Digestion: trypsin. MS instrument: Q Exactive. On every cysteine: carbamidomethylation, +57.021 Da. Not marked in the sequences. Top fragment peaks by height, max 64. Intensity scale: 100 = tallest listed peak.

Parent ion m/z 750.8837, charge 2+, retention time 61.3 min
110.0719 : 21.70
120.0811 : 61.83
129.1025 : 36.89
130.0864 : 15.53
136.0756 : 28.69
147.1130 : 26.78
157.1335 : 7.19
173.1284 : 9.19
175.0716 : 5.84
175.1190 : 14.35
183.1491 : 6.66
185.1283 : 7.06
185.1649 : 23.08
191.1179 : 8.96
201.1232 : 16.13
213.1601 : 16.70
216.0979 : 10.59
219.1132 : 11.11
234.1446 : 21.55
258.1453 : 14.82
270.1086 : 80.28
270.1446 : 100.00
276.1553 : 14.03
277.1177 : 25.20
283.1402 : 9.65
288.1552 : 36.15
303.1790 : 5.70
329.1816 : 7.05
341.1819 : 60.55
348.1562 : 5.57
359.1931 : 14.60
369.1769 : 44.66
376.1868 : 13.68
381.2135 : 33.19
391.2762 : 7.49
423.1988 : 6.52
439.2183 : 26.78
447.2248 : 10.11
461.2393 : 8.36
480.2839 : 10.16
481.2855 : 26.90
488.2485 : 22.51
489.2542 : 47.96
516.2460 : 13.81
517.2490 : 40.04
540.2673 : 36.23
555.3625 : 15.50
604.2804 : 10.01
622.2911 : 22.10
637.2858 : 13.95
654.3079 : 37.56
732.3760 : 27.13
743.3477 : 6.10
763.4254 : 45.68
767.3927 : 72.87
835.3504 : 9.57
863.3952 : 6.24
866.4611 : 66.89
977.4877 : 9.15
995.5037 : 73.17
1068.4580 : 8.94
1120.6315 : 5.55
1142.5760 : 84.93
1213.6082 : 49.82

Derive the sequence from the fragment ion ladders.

Precursor m/z = 750.8837, charge = 2+, neutral mass = 1499.753 Da.

y fragments, read from the C-terminus, starting with one water and one proton (19.018):
y1 147.1130: +128.0952 = K
y2 276.1553: +129.0423 = E
y3 439.2183: +163.0630 = Y
y4 540.2673: +101.0490 = T
y5 654.3079: +114.0406 = N
y6 767.3927: +113.0848 = L/I
y7 866.4611: +99.0684 = V
y8 995.5037: +129.0426 = E
y9 1142.5760: +147.0723 = F
y10 1213.6082: +71.0322 = A
Remainder from the last y ion to MH+: 287.15 = a gap (could be M + R, in either order)

b ions in order from the N-terminus, measured from a proton (1.007):
b2 175.0716: +174.0643 = a mass that would fit S + S
b3 288.1552: +113.0836 = L/I
b4 359.1931: +71.0379 = A

That gives (174.0643 Da)LAFEVLNTYEK; these steps do not settle the rest. L stands for leucine or isoleucine, which have the same mass.

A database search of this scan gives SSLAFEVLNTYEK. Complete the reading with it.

The gap of 174.0643 is SS, calculated 174.064.
Its calculated mass is 1499.751 Da, and the precursor gives 1499.753.

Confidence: high, 99%
Fragment annotation: 120.0811 imm(F), 129.1025 y1-H2O, 130.0864 y1-NH3, 136.0756 imm(Y), 147.1130 y1, 157.1335 internal-LA-CO, 173.1284 internal-SL-CO, 175.0716 b2, 185.1283 internal-LA, 185.1649 internal-VL-CO, 191.1179 internal-AF-CO, 201.1232 internal-SL, 213.1601 internal-VL, 216.0979 internal-NT, 219.1132 internal-AF, 258.1453 y2-H2O, 270.1446 b3-H2O, 276.1553 y2, 277.1177 internal-FE, 288.1552 b3, 329.1816 internal-LNT, 341.1819 b4-H2O, 348.1562 internal-AFE, 359.1931 b4, 376.1868 internal-FEV, 439.2183 y3, 447.2248 internal-AFEV, 461.2393 internal-LAFE, 488.2485 b5-H2O, 489.2542 y8-H2O²⁺, 540.2673 y4, 637.2858 y5-NH3, 654.3079 y5, 767.3927 y6, 866.4611 y7, 977.4877 y8-H2O, 995.5037 y8, 1142.5760 y9, 1213.6082 y10